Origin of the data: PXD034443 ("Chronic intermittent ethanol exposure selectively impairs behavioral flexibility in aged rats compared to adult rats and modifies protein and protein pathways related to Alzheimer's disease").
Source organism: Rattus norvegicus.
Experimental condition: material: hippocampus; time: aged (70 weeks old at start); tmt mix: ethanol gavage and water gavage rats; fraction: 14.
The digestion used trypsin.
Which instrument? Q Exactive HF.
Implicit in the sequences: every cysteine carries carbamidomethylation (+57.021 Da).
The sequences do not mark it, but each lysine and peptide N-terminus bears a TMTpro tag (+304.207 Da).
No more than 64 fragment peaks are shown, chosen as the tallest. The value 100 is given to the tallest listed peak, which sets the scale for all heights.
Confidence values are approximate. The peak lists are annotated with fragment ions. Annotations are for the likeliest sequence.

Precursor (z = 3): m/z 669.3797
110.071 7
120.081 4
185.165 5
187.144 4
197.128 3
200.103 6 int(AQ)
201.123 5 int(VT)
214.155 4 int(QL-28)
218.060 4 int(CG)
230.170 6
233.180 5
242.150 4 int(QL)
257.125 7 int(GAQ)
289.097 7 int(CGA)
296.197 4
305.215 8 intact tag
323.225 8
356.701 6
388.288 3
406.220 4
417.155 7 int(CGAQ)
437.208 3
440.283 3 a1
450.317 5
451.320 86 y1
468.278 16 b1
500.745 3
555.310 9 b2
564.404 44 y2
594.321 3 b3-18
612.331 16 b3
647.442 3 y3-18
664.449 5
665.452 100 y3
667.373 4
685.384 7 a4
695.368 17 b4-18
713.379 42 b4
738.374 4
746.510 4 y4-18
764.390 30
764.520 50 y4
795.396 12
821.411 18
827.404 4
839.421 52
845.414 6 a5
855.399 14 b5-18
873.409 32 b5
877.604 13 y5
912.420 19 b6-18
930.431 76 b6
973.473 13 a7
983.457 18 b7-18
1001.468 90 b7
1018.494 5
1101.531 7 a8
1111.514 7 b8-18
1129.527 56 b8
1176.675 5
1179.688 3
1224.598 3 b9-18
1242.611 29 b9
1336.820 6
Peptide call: YSGTCGAQLVTLK
Assignment confidence: secure
Not ruled out: none
Modifications: only the fixed ones; Elemental formula: C76[13C]14H150N18[15N]4O26S; From protein: Lysosome-associated membrane glycoprotein 1 (Lamp1, P14562); Position in protein: 256-268; Species: Rattus norvegicus; Residues whose order the peaks leave open: none